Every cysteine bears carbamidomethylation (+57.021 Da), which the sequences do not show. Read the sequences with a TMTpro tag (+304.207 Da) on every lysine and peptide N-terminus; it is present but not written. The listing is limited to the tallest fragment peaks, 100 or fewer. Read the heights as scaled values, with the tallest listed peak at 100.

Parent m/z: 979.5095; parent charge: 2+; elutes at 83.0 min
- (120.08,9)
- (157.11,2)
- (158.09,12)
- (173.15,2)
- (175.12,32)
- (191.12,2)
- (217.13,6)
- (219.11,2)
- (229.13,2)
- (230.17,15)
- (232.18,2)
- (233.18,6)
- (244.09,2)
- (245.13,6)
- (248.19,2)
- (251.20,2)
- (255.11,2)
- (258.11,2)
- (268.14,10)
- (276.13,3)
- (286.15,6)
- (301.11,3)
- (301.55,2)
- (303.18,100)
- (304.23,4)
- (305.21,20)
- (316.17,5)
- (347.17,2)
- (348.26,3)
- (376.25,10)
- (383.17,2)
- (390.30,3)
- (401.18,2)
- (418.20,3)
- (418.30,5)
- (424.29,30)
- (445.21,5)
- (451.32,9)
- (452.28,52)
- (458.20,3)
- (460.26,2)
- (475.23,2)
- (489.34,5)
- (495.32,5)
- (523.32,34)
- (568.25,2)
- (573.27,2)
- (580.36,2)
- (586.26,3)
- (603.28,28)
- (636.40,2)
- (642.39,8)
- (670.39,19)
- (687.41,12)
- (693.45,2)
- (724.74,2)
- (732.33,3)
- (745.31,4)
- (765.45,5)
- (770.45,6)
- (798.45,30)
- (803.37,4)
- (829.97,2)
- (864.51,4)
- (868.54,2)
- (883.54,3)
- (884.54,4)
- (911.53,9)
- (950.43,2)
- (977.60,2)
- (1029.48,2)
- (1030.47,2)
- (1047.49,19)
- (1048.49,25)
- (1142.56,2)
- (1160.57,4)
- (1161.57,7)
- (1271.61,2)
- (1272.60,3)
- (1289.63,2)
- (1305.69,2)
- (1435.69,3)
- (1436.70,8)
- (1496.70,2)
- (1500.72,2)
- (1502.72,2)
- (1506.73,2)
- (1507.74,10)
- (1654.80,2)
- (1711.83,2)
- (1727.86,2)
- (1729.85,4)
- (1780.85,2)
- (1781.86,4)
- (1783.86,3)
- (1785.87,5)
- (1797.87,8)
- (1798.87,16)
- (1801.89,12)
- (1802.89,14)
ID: FAFQLPFAEGAGDGAR - 0.99
Mods: only the fixed ones; Error: +1.3 ppm; Bonds covered: 13 of 15; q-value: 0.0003; Organism: Rattus norvegicus; Observed mass: 1957.004 Da; Order not fixed by the main ion series: G10-A11, G14-A15
Marked peaks:
- imm. F, 120.08
- y1-H2O, 157.11
- y1-NH3, 158.09
- y1, 175.12
- int(AF-CO), 191.12
- int(PF-CO), 217.13
- int(AF), 219.11
- y2-NH3, 229.13
- int(AGD), 244.09
- int(PF), 245.13
- int(AEG), 258.11
- int(FQ), 276.13
- y3-NH3, 286.15
- int(GAGD), 301.11
- y3, 303.18
- tag ion, 305.21
- int(PFA), 316.17
- int(AFQ), 347.17
- y4-NH3, 401.18
- y4, 418.20
- a1, 424.29
- int(PFAE), 445.21
- b1, 452.28
- y5-NH3, 458.20
- int(AFQL), 460.26
- y5, 475.23
- a2, 495.32
- b2, 523.32
- int(PFAEGA), 573.27
- y7-NH3, 586.26
- y7, 603.28
- a3, 642.39
- b3, 670.39
- y8, 732.33
- a4, 770.45
- b4, 798.45
- y9, 803.37
- a5, 883.54
- b5, 911.53
- y10, 950.43
- y11-H2O, 1029.48
- y11-NH3, 1030.47
- y11, 1047.49
- y12-H2O, 1142.56
- y12, 1160.57
- y13-NH3, 1271.61
- y14, 1435.69
- y15, 1506.73

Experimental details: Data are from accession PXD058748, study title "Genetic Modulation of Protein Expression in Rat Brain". The sample was prepared from Rattus norvegicus. Experimental condition: material: whole brain. Proteins were digested with trypsin. Setup: Orbitrap Fusion, HCD.